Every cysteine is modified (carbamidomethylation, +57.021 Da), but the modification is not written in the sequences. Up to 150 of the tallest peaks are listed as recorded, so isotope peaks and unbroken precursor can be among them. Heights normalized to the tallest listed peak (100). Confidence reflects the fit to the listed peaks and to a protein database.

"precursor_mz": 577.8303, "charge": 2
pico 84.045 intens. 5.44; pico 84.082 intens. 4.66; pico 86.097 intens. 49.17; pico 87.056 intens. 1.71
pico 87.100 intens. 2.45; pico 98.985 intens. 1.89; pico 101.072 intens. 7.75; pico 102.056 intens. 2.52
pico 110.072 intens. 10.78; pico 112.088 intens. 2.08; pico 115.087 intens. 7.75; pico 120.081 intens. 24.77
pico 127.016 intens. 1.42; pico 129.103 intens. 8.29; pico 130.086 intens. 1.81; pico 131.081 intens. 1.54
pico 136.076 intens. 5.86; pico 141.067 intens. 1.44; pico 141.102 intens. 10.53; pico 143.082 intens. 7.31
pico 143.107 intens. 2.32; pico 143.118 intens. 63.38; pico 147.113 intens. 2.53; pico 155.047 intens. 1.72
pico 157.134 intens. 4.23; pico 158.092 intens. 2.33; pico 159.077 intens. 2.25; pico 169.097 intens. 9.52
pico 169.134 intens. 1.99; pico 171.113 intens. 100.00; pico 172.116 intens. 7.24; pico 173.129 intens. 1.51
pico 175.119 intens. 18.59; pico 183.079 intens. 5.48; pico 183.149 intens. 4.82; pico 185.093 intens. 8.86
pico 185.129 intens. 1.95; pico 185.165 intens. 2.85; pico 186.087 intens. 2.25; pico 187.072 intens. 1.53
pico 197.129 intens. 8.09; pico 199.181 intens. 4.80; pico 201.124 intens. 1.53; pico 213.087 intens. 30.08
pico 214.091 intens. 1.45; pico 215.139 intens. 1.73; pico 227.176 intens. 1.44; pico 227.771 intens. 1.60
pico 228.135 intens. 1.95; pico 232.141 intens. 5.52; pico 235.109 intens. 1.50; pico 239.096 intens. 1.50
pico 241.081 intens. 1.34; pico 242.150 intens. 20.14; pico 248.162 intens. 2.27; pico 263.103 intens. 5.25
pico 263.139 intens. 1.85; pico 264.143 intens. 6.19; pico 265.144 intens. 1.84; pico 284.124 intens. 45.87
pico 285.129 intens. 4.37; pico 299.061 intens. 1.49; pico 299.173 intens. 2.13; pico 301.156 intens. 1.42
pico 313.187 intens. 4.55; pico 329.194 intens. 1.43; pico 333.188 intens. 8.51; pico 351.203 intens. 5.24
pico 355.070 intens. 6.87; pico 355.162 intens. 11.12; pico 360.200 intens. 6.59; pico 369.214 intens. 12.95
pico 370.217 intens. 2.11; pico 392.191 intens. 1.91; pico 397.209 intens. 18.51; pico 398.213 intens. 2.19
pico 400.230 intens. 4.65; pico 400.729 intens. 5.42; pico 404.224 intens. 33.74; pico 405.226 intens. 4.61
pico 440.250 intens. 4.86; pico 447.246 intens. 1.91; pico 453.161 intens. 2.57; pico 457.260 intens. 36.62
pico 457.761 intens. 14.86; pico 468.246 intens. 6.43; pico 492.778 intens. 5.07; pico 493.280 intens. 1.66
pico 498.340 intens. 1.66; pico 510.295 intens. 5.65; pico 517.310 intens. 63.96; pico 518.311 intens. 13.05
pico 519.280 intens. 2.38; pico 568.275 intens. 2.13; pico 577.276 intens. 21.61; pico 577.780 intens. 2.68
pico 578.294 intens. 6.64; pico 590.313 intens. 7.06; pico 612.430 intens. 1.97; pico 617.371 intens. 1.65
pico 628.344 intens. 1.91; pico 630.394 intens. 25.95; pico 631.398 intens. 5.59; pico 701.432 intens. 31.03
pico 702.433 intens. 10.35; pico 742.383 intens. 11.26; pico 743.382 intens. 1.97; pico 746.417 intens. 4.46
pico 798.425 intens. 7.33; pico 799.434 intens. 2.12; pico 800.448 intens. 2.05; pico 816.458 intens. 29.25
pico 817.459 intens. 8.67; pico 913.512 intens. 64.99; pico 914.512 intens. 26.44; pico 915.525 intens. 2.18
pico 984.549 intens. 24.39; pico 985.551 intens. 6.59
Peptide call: AVAPDAIIATGR
Match confidence: secure, 99%
Modifications: none
Chemical formula: C50H87N15O16
Calculated mass: 1153.6455 Da
Bond coverage: 10 of 11
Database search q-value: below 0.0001
Source protein: Malate dehydrogenase (Oxaloacetate-decarboxylating) (NADP(+))., Phosphate acetyltransferase (Pden_2224, A1B472)
Protein's organism: Paracoccus denitrificans
Neutral mass: 1153.646 Da
Marked peaks:
ion	m/z
imm. L/I	86.097
imm. L/I M+1	87.100
imm. R-NH3	112.088
internal TG-CO	131.081
internal TG-H2O	141.067
internal AP-CO	141.102
a2	143.118
internal AI-CO	157.134
y1-NH3	158.092
internal TG	159.077
internal AP	169.097
b2	171.113
b2 M+1	172.116
y1	175.119
internal PD-CO	185.093
internal AI	185.129
internal DA	187.072
internal II-CO	199.181
internal PD	213.087
internal PD M+1	214.091
internal II	227.176
y2	232.141
b3	242.150
internal APD	284.124
internal APD M+1	285.129
y3	333.188
internal APDA	355.162
internal PDAI	397.209
internal PDAI M+1	398.213
y4	404.224
y4 M+1	405.226
y9 2+	457.260
y9 2+ M+1	457.761
y10 2+	492.778
y10 2+ M+1	493.280
internal PDAII	510.295
y5	517.310
y5 M+1	518.311
y6	630.394
y6 M+1	631.398
y7	701.432
y7 M+1	702.433
y8	816.458
y8 M+1	817.459
y9	913.512
y9 M+1	914.512
y10	984.549
y10 M+1	985.551

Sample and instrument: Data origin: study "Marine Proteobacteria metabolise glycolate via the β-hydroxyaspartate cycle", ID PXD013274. This one is from Paracoccus denitrificans PD1222. Sample details: strain: PD1222; material: cells; time: mid-exponential phase; extract: SDS lysate, tryptic peptides (SP3). The digesting enzyme was trypsin. The experiment used Q Exactive as its mass spectrometer.